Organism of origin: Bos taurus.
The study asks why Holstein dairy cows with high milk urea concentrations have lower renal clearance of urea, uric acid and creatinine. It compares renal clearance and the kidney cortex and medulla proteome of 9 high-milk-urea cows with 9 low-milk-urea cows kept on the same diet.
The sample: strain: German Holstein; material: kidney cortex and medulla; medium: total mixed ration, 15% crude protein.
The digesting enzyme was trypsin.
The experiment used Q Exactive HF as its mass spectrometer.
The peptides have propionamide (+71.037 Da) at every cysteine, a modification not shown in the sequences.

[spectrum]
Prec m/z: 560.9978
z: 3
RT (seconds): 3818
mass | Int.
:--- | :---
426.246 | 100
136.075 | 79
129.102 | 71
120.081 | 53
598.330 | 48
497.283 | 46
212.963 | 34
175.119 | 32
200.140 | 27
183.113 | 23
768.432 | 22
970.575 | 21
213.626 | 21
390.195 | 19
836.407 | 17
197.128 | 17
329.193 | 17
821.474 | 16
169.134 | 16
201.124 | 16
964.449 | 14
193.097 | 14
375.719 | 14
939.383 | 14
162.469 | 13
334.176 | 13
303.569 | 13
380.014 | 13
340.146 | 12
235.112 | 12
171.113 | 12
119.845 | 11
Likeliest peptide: AKPVVSFIAGLTAPPGR
Certainty: 99%
Not ruled out: none found
Calculated monoisotopic mass: 1679.9723 Da
Backbone bonds with an ion: 8 of 16
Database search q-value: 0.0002
Protein match: Succinate--CoA ligase [ADP/GDP-forming] subunit alpha, mitochondrial (SUCLG1, Q58DR8)
Residues: 279-295
Residues whose order the peaks leave open: A1-K2, P3-A9, P15-G16
Fragment matches: 175.119: y1, 329.193: y3, 426.246: y4, 213.626: y4++, 497.283: y5, 598.330: y6, 768.432: y8, 200.140: b2, 970.575: b10, 375.719: y8-H2O++, 183.113: b2-NH3, 169.134: PV-CO internal, 171.113: GL internal, 197.128: PV internal, 334.176: VSF internal, 120.081: imm. F